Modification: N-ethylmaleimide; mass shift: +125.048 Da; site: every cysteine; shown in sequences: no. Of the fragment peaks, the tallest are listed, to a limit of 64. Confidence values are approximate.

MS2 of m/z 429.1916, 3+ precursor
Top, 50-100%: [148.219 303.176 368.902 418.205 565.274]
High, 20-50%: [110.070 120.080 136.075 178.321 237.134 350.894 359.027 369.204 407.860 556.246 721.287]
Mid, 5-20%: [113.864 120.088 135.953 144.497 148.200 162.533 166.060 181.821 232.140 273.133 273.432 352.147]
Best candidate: VHYSSM[Oxidation]FDAGR, 0.99
PTMs: oxidation on M6; Monoisotopic mass: 1284.5557 Da; Share of listed intensity explained: 54%; Order taken from the database: V1-H2, Y3-M6, G10-R11
Peak identities: y2 +GR = 232.14 | y3 +A = 303.18 | y4 +D = 418.21 | y5 +F = 565.27 | b2 +VH = 237.13 | b6 = 721.29 | b5-H2O = 556.25 | b6-H2O++ = 352.15 | precursor-CH4SO+++ = 407.86 | H immonium = 110.07 | F immonium = 120.08 | Y immonium = 136.08

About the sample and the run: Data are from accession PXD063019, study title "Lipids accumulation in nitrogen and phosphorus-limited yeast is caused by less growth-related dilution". Species listed for the study: Yarrowia lipolytica and Rhodotorula toruloides. Sample conditions: strain: IFO0880; material: cells; method: label-free data-dependent acquisition, Orbitrap Fusion Lumos. Proteins were proteolysed with trypsin. Method used for fragmentation: HCD.